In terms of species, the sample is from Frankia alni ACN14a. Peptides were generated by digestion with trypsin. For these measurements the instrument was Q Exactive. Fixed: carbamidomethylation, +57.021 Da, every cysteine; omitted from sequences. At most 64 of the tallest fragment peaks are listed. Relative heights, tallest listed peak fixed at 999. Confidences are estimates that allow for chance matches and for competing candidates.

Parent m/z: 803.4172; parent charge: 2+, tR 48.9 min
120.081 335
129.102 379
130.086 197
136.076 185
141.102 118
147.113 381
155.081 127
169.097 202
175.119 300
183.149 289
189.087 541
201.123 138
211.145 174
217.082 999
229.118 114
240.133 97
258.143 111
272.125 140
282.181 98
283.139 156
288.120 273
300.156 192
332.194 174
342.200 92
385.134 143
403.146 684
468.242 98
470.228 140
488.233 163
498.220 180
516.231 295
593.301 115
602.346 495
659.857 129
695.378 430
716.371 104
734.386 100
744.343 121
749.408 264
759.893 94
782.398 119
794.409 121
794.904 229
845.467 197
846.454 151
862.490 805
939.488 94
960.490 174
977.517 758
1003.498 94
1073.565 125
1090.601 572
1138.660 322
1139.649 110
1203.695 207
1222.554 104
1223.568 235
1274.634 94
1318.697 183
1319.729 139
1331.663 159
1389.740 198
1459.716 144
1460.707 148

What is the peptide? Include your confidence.
SEADLLDIRNFGQK
Confidence in the match: 0.99

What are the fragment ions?
217.082	b2
862.490	y7
977.517	y8
403.146	b4
1090.601	y9
189.087	a2
602.346	y10^2+
695.378	y12^2+
147.113	y1
129.102	y1-H2O
120.081	immonium F
516.231	b5
288.120	b3
749.408	y6
794.904	precursor-NH3^2+
1203.695	y10
1389.740	y12
130.086	y1-NH3
845.467	y7-NH3
300.156	internal ADL
1318.697	y11
498.220	b5-H2O
960.490	y8-NH3
332.194	y3
488.233	a5
1331.663	b12
1460.707	b13 isotope
1459.716	b13
385.134	b4-H2O
201.123	internal DL-CO
659.857	y11^2+
1073.565	y9-NH3
794.409	precursor-H2O^2+
744.343	b7
593.301	y5
229.118	internal DL
258.143	y2-NH3
759.893	y13^2+
1274.634	b11
342.200	internal DLL

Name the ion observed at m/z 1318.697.
m/z 1318.697 = y11; the last 11 residues (DLLDIRNFGQK), charge 1+.

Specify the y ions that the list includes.
y1, y3, y5, y6, y7, y8, y9, y10, y11, y12 and y13.

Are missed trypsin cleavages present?
1, namely after R9.

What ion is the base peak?
m/z 217.082 = b2; the first 2 residues (SE), charge 1+.